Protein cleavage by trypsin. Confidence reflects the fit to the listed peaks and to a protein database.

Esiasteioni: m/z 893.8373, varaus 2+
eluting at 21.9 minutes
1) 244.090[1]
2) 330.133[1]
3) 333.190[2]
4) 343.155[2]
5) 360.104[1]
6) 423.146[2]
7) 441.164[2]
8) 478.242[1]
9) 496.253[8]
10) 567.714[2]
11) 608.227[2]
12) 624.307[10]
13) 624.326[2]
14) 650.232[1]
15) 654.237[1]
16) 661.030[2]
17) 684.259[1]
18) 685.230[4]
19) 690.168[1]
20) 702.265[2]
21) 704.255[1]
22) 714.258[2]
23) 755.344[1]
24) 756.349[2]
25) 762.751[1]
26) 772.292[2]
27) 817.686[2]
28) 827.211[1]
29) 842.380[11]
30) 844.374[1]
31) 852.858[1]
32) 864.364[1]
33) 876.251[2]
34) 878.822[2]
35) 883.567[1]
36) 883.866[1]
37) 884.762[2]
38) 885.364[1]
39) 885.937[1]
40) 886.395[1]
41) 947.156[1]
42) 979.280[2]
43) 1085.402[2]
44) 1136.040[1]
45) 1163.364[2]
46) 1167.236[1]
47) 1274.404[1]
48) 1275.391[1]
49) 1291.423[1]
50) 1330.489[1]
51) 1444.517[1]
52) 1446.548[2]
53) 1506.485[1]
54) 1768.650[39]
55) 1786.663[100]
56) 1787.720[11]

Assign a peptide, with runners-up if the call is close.
QDVDDEY[Phospho]SMQYSAR [99%]

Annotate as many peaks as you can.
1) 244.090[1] b2
2) 330.133[1] unknown
3) 333.190[2] y3
4) 343.155[2] b3
5) 360.104[1] int DDE
6) 423.146[2] unknown
7) 441.164[2] b4-NH3
8) 478.242[1] y4-H2O
9) 496.253[8] y4
10) 567.714[2] unknown
11) 608.227[2] unknown
12) 624.307[10] y5
13) 624.326[2] unknown
14) 650.232[1] unknown
15) 654.237[1] unknown
16) 661.030[2] unknown
17) 684.259[1] b6-H2O
18) 685.230[4] b6-NH3
19) 690.168[1] unknown
20) 702.265[2] b6
21) 704.255[1] unknown
22) 714.258[2] y11-NH3 2+
23) 755.344[1] y6
24) 756.349[2] unknown
25) 762.751[1] unknown
26) 772.292[2] y12 2+
27) 817.686[2] unknown
28) 827.211[1] unknown
29) 842.380[11] y7
30) 844.374[1] unknown
31) 852.858[1] unknown
32) 864.364[1] unknown
33) 876.251[2] unknown
34) 878.822[2] unknown
35) 883.567[1] unknown
36) 883.866[1] unknown
37) 884.762[2] unknown
38) 885.364[1] unknown
39) 885.937[1] unknown
40) 886.395[1] unknown
41) 947.156[1] unknown
42) 979.280[2] unknown
43) 1085.402[2] y8
44) 1136.040[1] unknown
45) 1163.364[2] b9
46) 1167.236[1] unknown
47) 1274.404[1] b10-NH3
48) 1275.391[1] unknown
49) 1291.423[1] b10
50) 1330.489[1] unknown
51) 1444.517[1] y11
52) 1446.548[2] unknown
53) 1506.485[1] unknown
54) 1768.650[39] unknown
55) 1786.663[100] prec
56) 1787.720[11] unknown

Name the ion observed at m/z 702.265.
It is b6 at m/z 702.265: the first 6 residues (QDVDDE), charge 1+.